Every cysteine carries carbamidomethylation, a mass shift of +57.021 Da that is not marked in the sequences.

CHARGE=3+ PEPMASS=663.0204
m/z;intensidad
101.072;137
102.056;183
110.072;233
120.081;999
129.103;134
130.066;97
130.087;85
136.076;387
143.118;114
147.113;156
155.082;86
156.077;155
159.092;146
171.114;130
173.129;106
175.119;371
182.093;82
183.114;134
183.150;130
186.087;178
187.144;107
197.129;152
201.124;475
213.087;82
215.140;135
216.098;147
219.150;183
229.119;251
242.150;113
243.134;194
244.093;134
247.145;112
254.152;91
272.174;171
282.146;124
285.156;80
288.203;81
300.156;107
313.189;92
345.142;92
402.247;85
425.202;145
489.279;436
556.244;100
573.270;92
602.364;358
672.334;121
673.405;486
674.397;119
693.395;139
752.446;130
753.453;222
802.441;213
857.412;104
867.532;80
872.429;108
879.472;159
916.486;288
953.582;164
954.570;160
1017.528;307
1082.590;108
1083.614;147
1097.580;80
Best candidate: QALEMVGQITNEALSNIR
Certainty: 0.99
Backbone bonds with an ion: 13 of 17; Measured neutral mass: 1986.039 Da
Identified fragments: 101.072 [a1+], 102.056 [imm. E], 175.119 [y1+], 182.093 [b2-H2O+], 285.156 [internal-VGQ], 288.203 [y2+], 313.189 [b3+], 345.142 [internal-TNE], 402.247 [y3+], 425.202 [b4-NH3+], 489.279 [y4+], 556.244 [b5-NH3+], 573.270 [b5+], 602.364 [y5+], 672.334 [b6+], 673.405 [y6+], 802.441 [y7+], 857.412 [b8+], 916.486 [y8+], 1017.528 [y9+]

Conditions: Biological source: Homo sapiens. Conditions of this sample: method: Q Exactive, LC-MS/MS. Enzyme used for proteolysis: trypsin. Spectra were acquired by HCD fragmentation.